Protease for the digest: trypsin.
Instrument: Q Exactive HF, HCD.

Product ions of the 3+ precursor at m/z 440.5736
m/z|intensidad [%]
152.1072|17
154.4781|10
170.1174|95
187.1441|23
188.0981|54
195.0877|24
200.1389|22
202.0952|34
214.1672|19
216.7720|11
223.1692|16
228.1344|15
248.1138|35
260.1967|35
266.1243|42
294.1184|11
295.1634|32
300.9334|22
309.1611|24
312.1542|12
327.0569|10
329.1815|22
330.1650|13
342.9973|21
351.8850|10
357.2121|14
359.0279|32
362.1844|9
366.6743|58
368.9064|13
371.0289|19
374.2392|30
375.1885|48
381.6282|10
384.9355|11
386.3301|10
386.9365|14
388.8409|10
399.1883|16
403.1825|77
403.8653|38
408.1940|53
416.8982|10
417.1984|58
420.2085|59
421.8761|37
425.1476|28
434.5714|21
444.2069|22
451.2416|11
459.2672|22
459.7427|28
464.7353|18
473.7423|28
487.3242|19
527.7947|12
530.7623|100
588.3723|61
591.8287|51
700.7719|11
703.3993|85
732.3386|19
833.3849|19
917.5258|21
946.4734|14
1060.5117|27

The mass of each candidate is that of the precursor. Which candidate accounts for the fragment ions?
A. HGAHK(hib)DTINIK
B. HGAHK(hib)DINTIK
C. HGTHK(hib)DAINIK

The peptide is HGAHK(hib)DTINIK (A). b and y ions matched to peaks: 22 for A, 16 for B and 11 for C.

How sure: high, 90%
Ion assignments:
mz,ion
260.1967,y2 +IK
374.2392,y3 +N
487.3242,y4 +I
588.3723,y5 +T
703.3993,y6 +D
917.5258,y7 +K(hib)
459.2672,y7++
527.7947,y8++ +H
591.8287,y10++ +GA
195.0877,b2 +HG
266.1243,b3 +A
403.1825,b4 +H
202.0952,b4++
309.1611,b5++ +K(hib)
732.3386,b6 +D
366.6743,b6++
833.3849,b7 +T
417.1984,b7++
946.4734,b8 +I
473.7423,b8++
1060.5117,b9 +N
530.7623,b9++
357.2121,y3-NH3
248.1138,b3-H2O
408.1940,b7-H2O++
464.7353,b8-H2O++
375.1885,a4
434.5714,precursor-H2O+++
200.1389,internal-IN-CO
228.1344,internal-IN
329.1815,internal-TIN
330.1650,internal-K(hib)D
444.2069,internal-DTIN